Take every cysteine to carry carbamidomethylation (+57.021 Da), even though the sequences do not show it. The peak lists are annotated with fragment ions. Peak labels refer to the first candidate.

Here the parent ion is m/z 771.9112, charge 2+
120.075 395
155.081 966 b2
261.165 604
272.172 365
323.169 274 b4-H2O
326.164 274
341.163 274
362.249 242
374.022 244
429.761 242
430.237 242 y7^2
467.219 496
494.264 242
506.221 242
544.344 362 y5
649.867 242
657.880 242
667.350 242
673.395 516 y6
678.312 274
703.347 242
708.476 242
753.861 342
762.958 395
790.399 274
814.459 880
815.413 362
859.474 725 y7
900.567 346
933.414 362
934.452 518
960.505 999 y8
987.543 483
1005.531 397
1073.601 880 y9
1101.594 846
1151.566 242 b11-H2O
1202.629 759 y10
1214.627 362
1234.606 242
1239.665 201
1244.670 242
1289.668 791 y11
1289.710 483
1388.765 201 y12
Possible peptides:
- GPVSELTWEGLINK	very strong, 99%
Modifications: none
Chemical formula: C70H111N17O22
Calculated monoisotopic mass: 1541.8090 Da
Mass error: -0.7 ppm
Share of listed intensity explained: 37%
Bonds covered: 8 of 13
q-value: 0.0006
Source protein: UBA domain-containing protein (T265_13348, A0A074ZQ66)
Residues: 26-39
Organism: Opisthorchis viverrini

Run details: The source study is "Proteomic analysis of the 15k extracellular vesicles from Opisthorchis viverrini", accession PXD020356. Taxonomy: Opisthorchis viverrini. Conditions of this sample: material: extracellular vesicles pelleting at 15,000 g (microvesicles); extract: EV cargo (luminal) proteins. The digest was prepared with trypsin. The instrument was TripleTOF 6600.